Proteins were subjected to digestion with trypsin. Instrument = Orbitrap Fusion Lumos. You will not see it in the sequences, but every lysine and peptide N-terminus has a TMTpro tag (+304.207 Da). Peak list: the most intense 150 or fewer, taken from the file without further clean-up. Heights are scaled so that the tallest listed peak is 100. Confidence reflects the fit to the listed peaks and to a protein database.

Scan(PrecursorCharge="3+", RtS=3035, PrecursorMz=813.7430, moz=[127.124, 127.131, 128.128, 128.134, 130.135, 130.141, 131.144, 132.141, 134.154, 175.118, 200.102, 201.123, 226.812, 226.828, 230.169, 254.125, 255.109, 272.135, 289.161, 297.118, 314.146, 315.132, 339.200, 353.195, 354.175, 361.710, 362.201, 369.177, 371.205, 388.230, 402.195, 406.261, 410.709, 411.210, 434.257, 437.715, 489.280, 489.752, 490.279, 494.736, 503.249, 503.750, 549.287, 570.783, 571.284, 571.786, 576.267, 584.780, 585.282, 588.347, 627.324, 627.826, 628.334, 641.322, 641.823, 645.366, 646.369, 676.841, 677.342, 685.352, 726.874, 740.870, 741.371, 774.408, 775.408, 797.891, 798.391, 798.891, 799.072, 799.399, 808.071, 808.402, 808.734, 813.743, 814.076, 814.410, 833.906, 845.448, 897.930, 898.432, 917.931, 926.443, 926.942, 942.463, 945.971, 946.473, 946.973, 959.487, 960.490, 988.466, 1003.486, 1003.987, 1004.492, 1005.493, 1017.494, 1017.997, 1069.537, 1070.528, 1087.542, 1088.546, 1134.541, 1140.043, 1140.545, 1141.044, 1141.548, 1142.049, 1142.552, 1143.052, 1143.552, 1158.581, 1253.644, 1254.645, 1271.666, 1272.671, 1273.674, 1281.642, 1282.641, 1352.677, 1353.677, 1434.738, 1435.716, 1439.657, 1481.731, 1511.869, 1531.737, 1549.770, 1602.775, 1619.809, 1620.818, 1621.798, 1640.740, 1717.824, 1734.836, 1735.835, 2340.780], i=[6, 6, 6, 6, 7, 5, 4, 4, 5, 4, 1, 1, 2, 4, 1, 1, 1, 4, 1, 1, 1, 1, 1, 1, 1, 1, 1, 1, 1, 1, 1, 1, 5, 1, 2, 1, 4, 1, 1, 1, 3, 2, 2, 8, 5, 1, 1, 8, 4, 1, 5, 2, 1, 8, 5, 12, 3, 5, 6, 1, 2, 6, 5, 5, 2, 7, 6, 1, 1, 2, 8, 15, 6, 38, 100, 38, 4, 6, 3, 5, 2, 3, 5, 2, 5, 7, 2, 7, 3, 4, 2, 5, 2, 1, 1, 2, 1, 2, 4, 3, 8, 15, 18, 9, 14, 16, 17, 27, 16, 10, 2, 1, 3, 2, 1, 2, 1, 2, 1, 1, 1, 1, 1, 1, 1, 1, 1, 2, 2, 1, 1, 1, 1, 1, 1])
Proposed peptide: EDRDANYIAQNAEGVTVNR
ID confidence: very strong
PTMs: only the fixed ones
Error: -1.6 ppm
Observed mass: 2438.207 Da
Fragment matches: 814.076 p+++ isotope, 813.743 p+++, 814.410 p+++ 2nd isotope, 808.402 p-NH3+++ isotope, 645.366 y6+, 1158.581 y11+, 808.071 p-NH3+++, 584.780 b7++, 641.322 b8++, 959.487 y9+, 946.473 y17++ isotope, 797.891 b11++, 130.135 reporter, 798.391 b11++ isotope, 845.448 y8+, 128.128 reporter, 808.734 p-NH3+++ 2nd isotope, 127.131 reporter, 127.124 reporter, 677.342 b9++ isotope, 128.134 reporter, 740.870 b10++, 130.141 reporter, 774.408 y7+, 641.823 b8++ isotope, 676.841 b9++, 410.709 b4++, 134.154 reporter, 926.942 b14++ isotope, 741.371 b10++ isotope, 898.432 b13++ isotope, 945.971 y17++, 1087.542 y10+, 131.144 reporter, 585.282 b7++ isotope, 132.141 reporter, 175.118 y1+, 988.466 b6-NH3+, 489.280 y4+, 272.135 y2-NH3+, 646.369 y6+ isotope, 960.490 y9+ isotope, 503.249 b6++, 897.930 b13++, 1088.546 y10+ isotope, 926.443 b14++, 1271.666 y12+, 1070.528 y10-NH3+, 1003.486 y18++, 1352.677 b9+, 549.287 b2+, 946.973 y17++ 2nd isotope, 1619.809 y15+, 1620.818 y15+ isotope, 942.463 y9-NH3+, 799.399 b11++ 3rd isotope, 1281.642 b8+, 1272.671 y12+ isotope, 917.931 b14-NH3++, 434.257 b1+, 1253.644 a8+, 775.408 y7+ isotope, 1017.997 b16-H2O++ isotope, 503.750 b6++ isotope, 289.161 y2+, 388.230 y3+, 411.210 b4++ isotope, 1282.641 b8+ isotope, 1017.494 b16-H2O++, 798.891 b11++ 2nd isotope, 576.267 b7-NH3++, 490.279 y4+ isotope, 1353.677 b9+ isotope, 494.736 b6-NH3++, 1734.836 y16+, 1254.645 a8+ isotope, 588.347 y5+, 1735.835 y16+ isotope, 314.146 internal AQN, 353.195 b3++, 1069.537 y10-H2O+, 437.715 b5-NH3++, 1434.738 y13+, 1273.674 y12+ 2nd isotope, 1717.824 y16-NH3+, 406.261 a1+, 402.195 b4-NH3++, 371.205 y3-NH3+, 1602.775 y15-NH3+, 1531.737 y14-NH3+, 200.102 internal AQ, 297.118 internal NAE-H2O, 315.132 internal NAE, 201.123 internal VT